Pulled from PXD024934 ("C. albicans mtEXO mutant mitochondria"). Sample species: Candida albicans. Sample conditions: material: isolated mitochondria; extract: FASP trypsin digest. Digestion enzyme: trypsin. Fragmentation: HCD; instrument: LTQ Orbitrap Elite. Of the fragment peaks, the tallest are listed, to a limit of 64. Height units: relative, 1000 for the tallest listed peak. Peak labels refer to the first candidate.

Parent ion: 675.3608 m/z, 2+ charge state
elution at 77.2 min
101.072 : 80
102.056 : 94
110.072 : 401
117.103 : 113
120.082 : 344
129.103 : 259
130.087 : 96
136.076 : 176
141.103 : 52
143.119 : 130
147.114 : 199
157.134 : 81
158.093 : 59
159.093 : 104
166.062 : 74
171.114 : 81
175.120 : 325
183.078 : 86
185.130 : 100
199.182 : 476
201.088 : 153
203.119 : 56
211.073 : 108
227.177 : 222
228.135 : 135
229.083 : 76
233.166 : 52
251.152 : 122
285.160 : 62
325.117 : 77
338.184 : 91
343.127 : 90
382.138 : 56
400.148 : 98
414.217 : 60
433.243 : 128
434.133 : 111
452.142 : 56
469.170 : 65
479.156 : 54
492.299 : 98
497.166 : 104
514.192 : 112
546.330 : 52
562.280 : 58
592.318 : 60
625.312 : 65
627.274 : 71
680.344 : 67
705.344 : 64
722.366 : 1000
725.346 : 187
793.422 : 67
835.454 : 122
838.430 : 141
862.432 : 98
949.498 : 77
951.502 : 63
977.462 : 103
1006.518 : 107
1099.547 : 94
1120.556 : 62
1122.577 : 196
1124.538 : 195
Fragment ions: 175.120 is y1; 562.280 is y4; 725.346 is y5; 838.430 is y6; 1122.577 is y9; 228.135 is b2; 285.160 is b3; 158.093 is y1-17; 101.072 is imm(Q); 136.076 is imm(Y)
Putative peptide: VQGNLIYC(cam)LNR, fairly high
Modified residues: carbamidomethylation on C8
Formula: C58H96N18O17S
Monoisotopic mass: 1348.6922 Da
Error: +11.0 ppm
Explained intensity: 17%
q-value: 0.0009
Residues whose order the peaks leave open: V1-Q2, N4-L5, C8-N10